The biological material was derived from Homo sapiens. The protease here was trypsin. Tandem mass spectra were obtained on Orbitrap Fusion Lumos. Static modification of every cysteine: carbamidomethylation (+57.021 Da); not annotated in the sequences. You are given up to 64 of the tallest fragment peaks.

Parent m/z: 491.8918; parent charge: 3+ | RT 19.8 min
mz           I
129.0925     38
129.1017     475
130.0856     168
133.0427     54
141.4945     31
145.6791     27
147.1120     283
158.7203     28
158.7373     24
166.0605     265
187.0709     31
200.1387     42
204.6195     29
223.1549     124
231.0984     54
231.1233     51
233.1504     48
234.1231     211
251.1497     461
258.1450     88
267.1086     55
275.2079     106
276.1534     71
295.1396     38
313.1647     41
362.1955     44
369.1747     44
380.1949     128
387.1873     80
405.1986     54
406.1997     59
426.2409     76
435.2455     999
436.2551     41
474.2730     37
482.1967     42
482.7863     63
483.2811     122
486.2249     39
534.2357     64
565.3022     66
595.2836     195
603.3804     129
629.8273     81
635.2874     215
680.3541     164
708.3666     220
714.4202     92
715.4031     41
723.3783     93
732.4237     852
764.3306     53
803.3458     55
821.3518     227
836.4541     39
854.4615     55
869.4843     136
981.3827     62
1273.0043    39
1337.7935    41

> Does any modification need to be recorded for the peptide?
None to report.

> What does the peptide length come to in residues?
The peptide is 12 residues long.

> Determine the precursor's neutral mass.
1472.654 Da [(m/z − 1.00728) × 3].

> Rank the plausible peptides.
1. KHNLCGETEEEK: 0.99

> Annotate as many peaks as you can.
129.10: y1-H2O; 147.11: y1; 821.35: y7; 635.29: y5; 130.09: y1-NH3; 258.15: y2-H2O; 387.19: y3-H2O; 276.15: y2; 534.24: y4; 981.38: y8; 803.35: y7-H2O; 405.20: y3; 133.04: imm. C(cam); 764.33: y6; 362.20: b3-H2O
Probable co-eluting peptide: IHETNLKK, 2+, precursor 491.79. Ions: 251.15: b2; 275.21: y2; 380.19: b3; 595.28: b5; 603.38: y5; 708.37: b6; 732.42: y6; 869.48: y7